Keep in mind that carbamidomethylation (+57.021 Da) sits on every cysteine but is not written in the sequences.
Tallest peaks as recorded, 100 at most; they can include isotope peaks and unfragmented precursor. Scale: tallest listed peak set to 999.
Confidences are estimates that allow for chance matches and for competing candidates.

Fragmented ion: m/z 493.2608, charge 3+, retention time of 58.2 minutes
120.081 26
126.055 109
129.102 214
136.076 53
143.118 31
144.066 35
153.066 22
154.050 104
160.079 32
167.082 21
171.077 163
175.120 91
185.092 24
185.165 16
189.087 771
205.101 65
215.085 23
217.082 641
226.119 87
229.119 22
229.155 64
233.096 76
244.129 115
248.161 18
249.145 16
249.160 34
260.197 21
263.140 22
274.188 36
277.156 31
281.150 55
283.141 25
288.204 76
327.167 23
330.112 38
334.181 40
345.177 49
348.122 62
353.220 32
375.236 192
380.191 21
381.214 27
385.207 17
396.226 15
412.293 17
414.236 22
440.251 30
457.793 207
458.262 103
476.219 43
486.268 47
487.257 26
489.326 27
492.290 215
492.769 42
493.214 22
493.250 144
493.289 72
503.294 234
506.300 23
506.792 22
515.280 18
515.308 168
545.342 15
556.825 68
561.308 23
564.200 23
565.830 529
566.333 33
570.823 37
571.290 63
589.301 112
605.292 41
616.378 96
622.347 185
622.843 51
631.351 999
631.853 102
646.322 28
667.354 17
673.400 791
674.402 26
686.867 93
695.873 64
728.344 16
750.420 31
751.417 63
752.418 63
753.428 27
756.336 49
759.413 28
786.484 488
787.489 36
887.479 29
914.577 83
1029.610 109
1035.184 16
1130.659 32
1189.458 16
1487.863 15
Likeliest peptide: SEMTDKLGLQSLR (confident, 99%)
Modified residues: none | Chemical formula: C61H108N18O22S | Calculated monoisotopic mass: 1476.7606 Da | Precursor error: -0.0 ppm | Intensity explained: 72% | Backbone bonds with an ion: 12 of 12 | Observed mass: 1476.761 Da
Fragment matches:
- y1, 175.120
- a2, 189.087
- int MT-CO, 205.101
- int MT-H2O, 215.085
- b2, 217.082
- int MT, 233.096
- int DK, 244.129
- y2, 288.204
- int TDK-H2O, 327.167
- b3-H2O, 330.112
- int TDK, 345.177
- b3, 348.122
- y3, 375.236
- int KLGL, 412.293
- int DKLG, 414.236
- y8++, 457.793
- int TDKL, 458.262
- int MTDK, 476.219
- y4-NH3, 486.268
- precursor-H2O+++, 487.257
- y4, 503.294
- y9-H2O++, 506.300
- y9-NH3++, 506.792
- y9++, 515.308
- y10-H2O++, 556.825
- b5, 564.200
- y10++, 565.830
- y10++ M+1, 566.333
- y5, 616.378
- y11-H2O++, 622.347
- y11-H2O++ M+1, 622.843
- y11++, 631.351
- y11++ M+1, 631.853
- y6, 673.400
- y6 M+1, 674.402
- y12-H2O++, 686.867
- y12++, 695.873
- y7, 786.484
- y7 M+1, 787.489
- y8, 914.577
- y9, 1029.610
- y10, 1130.659

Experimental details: Taxonomy: Homo sapiens. Sample details: clinical group: histologically normal; time: fetal; material: liver; extract: basic reversed-phase peptide fractionation; method: basic reversed-phase fractionation, LTQ Orbitrap Elite; fraction: 10. Fragmentation was carried out by HCD.